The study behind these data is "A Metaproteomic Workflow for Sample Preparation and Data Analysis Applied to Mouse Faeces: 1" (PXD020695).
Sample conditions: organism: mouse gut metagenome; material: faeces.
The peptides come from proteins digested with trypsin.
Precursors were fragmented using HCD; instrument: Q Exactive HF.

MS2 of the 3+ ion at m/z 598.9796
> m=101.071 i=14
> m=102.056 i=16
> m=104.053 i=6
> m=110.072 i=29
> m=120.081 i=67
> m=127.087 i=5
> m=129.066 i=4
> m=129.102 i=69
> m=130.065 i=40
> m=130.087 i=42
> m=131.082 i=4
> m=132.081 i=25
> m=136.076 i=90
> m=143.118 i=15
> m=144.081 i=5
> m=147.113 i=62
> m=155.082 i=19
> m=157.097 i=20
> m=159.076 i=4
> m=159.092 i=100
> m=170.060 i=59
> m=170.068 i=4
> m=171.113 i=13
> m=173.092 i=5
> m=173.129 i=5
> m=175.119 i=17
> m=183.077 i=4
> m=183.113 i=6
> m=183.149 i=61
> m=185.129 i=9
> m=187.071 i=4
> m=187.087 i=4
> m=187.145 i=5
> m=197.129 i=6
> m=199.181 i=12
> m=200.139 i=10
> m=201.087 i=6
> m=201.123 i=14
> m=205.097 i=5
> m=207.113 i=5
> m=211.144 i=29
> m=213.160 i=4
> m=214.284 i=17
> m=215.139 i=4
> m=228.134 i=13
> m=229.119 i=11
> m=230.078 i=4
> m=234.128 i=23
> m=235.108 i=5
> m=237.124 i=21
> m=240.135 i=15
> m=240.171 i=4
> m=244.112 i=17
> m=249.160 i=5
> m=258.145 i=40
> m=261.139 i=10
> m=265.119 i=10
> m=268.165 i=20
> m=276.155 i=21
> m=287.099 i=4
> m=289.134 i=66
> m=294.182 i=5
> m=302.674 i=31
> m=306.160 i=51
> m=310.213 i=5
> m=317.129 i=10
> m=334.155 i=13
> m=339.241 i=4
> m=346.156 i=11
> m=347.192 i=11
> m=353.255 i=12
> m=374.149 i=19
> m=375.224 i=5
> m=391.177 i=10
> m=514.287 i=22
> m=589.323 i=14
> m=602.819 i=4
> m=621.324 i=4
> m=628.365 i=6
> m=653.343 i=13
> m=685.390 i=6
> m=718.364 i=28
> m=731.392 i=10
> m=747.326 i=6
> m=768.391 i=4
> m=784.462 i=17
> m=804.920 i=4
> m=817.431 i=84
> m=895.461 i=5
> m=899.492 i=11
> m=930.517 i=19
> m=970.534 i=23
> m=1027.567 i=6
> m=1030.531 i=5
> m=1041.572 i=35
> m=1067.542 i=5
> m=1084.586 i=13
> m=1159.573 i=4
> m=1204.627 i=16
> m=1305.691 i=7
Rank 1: WFGVTYAADRPGVVEK (secure, 99%)
Molecular formula: C84H123N21O23; Monoisotopic mass: 1793.9101 Da; Error: +3.8 ppm; Intensity explained: 42%; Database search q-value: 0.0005; Order not fixed by the main ion series: P11-V13
Identified fragments: y1+ = 147.113 | y2+ = 276.155 | y3+ = 375.224 | y6+ = 628.365 | y7+ = 784.462 | y8+ = 899.492 | y9+ = 970.534 | y10+ = 1041.572 | y11+ = 1204.627 | y11++ = 602.819 | y12+ = 1305.691 | y12++ = 653.343 | y14++ = 731.392 | y15++ = 804.920 | b2+ = 334.155 | b3+ = 391.177 | y1-H2O+ = 129.102 | y1-NH3+ = 130.087 | y2-H2O+ = 258.145 | y5-NH3+ = 514.287 | a2+ = 306.160 | imm(E) = 102.056 | imm(F) = 120.081 | imm(Y) = 136.076 | imm(W) = 159.092